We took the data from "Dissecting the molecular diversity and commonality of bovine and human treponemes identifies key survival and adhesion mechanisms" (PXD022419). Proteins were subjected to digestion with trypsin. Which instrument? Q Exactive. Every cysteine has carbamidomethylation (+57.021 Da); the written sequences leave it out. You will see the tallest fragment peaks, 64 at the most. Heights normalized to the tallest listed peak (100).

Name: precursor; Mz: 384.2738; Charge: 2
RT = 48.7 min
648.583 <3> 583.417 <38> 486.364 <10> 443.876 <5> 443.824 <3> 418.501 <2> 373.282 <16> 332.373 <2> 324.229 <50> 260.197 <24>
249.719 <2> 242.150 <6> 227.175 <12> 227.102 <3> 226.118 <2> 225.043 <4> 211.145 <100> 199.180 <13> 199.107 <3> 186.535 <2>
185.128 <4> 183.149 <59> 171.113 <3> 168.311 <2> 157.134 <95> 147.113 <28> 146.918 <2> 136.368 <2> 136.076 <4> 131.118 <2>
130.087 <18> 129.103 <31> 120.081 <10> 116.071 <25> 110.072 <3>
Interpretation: AIPLIIK
Reliability: confident
Other contenders: n/a
Modified residues: none; Theoretical neutral mass: 766.5317 Da; Explained intensity: 53%; Bonds covered: 5 of 6; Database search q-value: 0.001; Neutral mass: 766.533 Da
Marked peaks:
147.113 → y1
260.197 → y2
373.282 → y3
486.364 → y4
583.417 → y5
185.128 → b2
129.103 → y1-H2O
130.087 → y1-NH3
157.134 → a2
324.229 → int IPL